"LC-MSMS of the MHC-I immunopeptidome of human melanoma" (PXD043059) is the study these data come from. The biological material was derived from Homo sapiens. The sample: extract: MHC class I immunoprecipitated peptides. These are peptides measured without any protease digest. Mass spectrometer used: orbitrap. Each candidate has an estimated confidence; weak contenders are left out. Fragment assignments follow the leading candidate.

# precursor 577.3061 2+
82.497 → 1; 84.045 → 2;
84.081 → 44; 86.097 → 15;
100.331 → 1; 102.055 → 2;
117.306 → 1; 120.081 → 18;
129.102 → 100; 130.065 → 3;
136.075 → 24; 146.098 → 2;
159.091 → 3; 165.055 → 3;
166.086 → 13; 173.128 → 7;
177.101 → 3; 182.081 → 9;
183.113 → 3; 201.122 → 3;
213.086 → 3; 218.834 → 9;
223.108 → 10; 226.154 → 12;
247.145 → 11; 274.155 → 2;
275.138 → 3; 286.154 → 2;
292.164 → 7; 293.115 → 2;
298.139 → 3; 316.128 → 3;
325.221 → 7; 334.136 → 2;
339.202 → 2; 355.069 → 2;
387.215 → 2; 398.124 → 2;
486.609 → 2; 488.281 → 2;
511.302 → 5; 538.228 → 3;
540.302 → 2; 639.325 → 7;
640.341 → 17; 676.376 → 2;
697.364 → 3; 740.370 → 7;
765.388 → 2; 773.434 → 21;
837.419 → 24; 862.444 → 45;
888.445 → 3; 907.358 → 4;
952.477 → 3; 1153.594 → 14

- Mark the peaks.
  166.09 -> y1 +F; 223.11 -> y2 +G; 538.23 -> y4 +WE; 765.39 -> y6 +KV; 862.44 -> y7 +P; 292.16 -> b2 +KY; 334.14 -> y3-H2O; 274.16 -> b2-H2O; 275.14 -> b2-NH3; 1153.59 -> precursor; 325.22 -> PKV internal; 511.30 -> PKVW internal; 640.34 -> PKVWE internal; 697.36 -> PKVWEG internal; 84.05 -> immonium E-H2O; 84.08 -> immonium K-NH3; 102.06 -> immonium E; 120.08 -> immonium F; 136.08 -> immonium Y; 159.09 -> immonium W

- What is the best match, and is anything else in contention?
  KYPKVWEGF (prob. 0.99)

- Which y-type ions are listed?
  y1, y2, y4, y6 and y7.

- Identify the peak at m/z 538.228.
  The ion y4 gives the peak at m/z 538.228; it corresponds to the last 4 residues (WEGF), charge 1+.

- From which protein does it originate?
  Symplekin (SYMPK, Q92797), residues 1030 to 1038.

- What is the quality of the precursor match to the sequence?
  Calculated m/z: 577.3057; error: +0.8 ppm.